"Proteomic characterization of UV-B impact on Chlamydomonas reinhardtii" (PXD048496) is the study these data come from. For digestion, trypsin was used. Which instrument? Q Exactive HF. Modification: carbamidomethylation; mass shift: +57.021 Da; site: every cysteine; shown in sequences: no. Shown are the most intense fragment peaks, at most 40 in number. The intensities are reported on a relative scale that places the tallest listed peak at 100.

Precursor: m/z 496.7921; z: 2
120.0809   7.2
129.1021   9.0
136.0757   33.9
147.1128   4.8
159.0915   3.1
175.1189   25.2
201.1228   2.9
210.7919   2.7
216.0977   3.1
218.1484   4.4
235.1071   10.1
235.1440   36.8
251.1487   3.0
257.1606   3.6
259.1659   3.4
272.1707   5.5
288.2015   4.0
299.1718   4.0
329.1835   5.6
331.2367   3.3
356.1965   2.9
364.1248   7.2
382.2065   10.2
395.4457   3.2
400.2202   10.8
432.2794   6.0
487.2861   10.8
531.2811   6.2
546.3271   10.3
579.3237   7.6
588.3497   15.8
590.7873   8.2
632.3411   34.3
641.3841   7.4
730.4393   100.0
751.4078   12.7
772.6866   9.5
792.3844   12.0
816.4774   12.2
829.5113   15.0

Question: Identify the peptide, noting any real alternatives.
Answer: YVALNTLAK [0.99]

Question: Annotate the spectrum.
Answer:
129.10 y1-H2O
136.08 imm. Y
147.11 y1
201.12 y2-NH3
216.10 internal-NT
218.15 y2
235.14 a2
299.17 internal-ALN
329.18 internal-LNT
331.24 y3
400.22 internal-ALNT
432.28 y4
546.33 y5
730.44 y7
829.51 y8

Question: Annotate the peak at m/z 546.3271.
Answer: The ion observed at m/z 546.3271 is y5. It represents the last 5 residues (NTLAK), charge 1+.

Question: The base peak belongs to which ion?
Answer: m/z 730.4393 corresponds to y7, i.e. the last 7 residues (ALNTLAK), charge 1+.